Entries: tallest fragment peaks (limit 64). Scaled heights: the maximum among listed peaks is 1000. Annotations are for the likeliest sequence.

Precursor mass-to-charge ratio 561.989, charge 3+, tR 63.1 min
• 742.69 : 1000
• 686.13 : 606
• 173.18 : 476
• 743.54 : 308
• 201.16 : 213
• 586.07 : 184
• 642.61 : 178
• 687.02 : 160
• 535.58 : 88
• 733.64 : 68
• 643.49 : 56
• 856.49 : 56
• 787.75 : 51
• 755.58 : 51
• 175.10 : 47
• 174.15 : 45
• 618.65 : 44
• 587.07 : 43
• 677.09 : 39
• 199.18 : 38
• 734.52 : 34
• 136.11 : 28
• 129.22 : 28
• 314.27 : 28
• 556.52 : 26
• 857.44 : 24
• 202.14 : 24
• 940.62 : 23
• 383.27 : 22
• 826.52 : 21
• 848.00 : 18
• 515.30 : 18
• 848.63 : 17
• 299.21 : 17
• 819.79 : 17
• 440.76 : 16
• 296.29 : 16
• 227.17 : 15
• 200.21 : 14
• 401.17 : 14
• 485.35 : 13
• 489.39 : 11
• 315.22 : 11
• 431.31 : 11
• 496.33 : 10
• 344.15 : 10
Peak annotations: 175.10 [y1 +R] | 856.49 [y7] | 535.58 [y9++ +GR] | 586.07 [y10++ +T] | 642.61 [y11++ +L] | 686.13 [y12++ +S] | 742.69 [y13++ +L] | 201.16 [b2 +SI] | 314.27 [b3 +L] | 755.58 [b14++] | 677.09 [y12-H2O++] | 733.64 [y13-H2O++] | 383.27 [b4-H2O] | 173.18 [a2] | 857.44 [y7 M+1]
Match: SILSLTGRPTPLSWR (99%)
Modifications: none
Formula: C76H126N22O21
Explained intensity: 73%
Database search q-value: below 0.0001
Taxon: Mus musculus

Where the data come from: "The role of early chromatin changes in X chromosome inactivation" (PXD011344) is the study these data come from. The analysed material came from Mus musculus. The sample: strain: TX1072 female embryonic stem cell line or derived clone; material: embryonic stem cell nuclear extract; extract: anti-FLAG immunoprecipitation, on-bead digest. For digestion, trypsin was used. Note that the data were acquired on Orbitrap Fusion with HCD fragmentation. Low-resolution MS/MS; allow 0.5 m/z on fragment masses.